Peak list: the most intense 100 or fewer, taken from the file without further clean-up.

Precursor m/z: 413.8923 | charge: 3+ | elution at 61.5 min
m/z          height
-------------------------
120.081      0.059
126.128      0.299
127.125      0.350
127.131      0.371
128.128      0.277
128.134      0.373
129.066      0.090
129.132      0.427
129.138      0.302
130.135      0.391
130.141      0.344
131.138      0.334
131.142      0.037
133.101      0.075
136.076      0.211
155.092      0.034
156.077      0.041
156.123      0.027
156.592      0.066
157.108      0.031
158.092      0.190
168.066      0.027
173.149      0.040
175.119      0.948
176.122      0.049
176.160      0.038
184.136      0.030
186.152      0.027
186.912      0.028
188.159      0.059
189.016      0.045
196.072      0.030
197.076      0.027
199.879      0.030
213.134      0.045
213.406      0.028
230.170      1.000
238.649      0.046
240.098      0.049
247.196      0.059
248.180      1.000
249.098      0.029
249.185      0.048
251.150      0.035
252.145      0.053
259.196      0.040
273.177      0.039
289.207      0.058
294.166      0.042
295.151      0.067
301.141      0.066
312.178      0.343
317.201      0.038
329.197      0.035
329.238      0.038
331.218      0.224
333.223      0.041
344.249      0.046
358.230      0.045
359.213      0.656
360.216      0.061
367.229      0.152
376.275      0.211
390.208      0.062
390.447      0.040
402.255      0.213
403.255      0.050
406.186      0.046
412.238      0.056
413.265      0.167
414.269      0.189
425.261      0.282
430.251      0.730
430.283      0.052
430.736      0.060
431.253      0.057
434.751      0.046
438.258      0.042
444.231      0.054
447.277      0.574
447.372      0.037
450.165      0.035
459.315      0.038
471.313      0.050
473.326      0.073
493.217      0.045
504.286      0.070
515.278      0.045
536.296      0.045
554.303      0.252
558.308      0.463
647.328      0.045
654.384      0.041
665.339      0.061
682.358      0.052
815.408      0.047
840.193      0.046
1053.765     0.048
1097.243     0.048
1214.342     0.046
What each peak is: y1 +R 175.119, y2 +H 312.178, y2 2+ 156.592, y3 +L 425.261, y3 2+ 213.134, y4 +E 554.303, y5 +Q 682.358, b1 +[TMT6plex]-E 359.213, b2 +A 430.251, b3 +Q 558.308, b5 +QE 815.408, y1-H2O 157.108, y1-NH3 158.092, y2-H2O 294.166, y2-NH3 295.151, y4-H2O 536.296, y5-NH3 665.339, b2-H2O 412.238, a1 331.218, a2 402.255, internal LH 251.150, tag ion 230.170, tag reporter 126.128, tag reporter 127.125, tag reporter 127.131, tag reporter 128.128, tag reporter 128.134, tag reporter 129.132, tag reporter 129.138, tag reporter 130.135, tag reporter 130.141, tag reporter 131.138, tag reporter 131.142, y1 13C 176.122, b1 13C 360.216, a2 13C 403.255, b2 13C 431.253
First choice: [TMT6plex]-EAQQELHR - 0.99
PTMs: a TMT 6/10/11-plex tag on the N-terminus
Monoisotopic mass: 1238.6570 Da
Share of listed intensity explained: 66%
Backbone bonds with an ion: 7 of 7
Order not fixed by the main ion series: none

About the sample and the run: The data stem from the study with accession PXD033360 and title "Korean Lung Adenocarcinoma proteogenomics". The sample originates from Homo sapiens. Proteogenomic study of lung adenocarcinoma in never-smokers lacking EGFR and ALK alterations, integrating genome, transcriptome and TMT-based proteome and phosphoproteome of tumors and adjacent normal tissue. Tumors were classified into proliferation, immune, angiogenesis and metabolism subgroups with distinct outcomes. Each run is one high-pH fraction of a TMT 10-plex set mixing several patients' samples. Recorded for this sample: material: lung tissue; clinical group: never-smoker lung adenocarcinoma without EGFR or ALK alteration; extract: tryptic peptides, high-pH reversed-phase fraction, global proteome; fraction: 3. The proteins had been digested by trypsin. These are HCD spectra acquired on Q Exactive.